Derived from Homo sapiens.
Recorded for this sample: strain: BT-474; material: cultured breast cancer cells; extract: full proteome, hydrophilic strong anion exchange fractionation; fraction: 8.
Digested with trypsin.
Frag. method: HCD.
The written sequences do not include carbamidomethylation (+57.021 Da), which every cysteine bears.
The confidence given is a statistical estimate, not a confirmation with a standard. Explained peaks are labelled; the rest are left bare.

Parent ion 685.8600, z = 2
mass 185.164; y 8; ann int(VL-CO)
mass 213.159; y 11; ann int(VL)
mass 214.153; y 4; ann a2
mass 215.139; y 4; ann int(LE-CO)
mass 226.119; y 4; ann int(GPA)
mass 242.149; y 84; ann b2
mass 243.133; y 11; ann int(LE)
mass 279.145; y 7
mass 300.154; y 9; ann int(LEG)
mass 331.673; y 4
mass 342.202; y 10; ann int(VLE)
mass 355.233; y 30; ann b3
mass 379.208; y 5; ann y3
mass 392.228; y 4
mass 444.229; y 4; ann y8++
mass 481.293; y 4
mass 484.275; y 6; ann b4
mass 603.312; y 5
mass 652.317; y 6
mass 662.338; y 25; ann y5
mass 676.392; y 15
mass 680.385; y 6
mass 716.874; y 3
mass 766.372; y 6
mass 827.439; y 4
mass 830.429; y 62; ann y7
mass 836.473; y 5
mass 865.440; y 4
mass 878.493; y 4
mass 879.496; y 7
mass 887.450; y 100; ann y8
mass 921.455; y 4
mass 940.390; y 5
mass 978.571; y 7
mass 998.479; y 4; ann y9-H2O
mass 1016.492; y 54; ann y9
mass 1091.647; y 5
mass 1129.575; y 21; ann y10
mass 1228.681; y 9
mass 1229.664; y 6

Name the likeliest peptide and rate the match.
[Carbamyl]-VVLEGPAPWGFR, confident, 99%

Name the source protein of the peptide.
PDZ and LIM domain protein 7 (PDLIM7, Q9NR12), residues 6 to 17.